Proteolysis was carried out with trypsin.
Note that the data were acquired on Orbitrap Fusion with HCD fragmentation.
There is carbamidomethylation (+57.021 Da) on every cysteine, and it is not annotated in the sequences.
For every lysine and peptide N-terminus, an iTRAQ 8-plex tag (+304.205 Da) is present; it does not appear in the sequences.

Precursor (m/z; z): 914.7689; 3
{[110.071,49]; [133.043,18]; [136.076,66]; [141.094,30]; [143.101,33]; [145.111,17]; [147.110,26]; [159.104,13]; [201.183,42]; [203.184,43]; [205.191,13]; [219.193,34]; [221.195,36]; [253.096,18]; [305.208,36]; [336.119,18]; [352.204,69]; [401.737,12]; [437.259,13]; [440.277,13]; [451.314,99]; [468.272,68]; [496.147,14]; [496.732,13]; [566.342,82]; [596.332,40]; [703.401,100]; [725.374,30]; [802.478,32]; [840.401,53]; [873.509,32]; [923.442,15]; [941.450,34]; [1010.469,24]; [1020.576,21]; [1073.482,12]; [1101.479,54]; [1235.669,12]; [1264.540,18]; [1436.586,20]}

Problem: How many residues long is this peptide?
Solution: Length: 19 residues.

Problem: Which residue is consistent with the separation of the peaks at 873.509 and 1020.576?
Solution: Peak-to-peak difference 147.067; matches phenylalanine (F), residue mass 147.068.

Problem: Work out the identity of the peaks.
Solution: H immonium = 110.07; C(cam) immonium = 133.04; Y immonium = 136.08; int. YGD = 336.12; y3^2+ = 352.20; y4^2+ = 401.74; y5^2+ = 437.26; a1 = 440.28; y1 = 451.31; b1 = 468.27; int. CYGD = 496.15; y2 = 566.34; b2 = 596.33; y3 = 703.40; b3 = 725.37; y4 = 802.48; b4 = 840.40; y5 = 873.51; b5-H2O = 923.44; b5 = 941.45; y6 = 1020.58; a6 = 1073.48; b6 = 1101.48; y9 = 1235.67; b7 = 1264.54; b9 = 1436.59

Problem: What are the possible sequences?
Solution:
- YQEDTCYGDAGSAFAVHDK (firm)

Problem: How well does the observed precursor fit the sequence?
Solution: The calculated value is m/z 914.7690, and the resulting error is -0.1 ppm.

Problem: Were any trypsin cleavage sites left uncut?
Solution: Zero.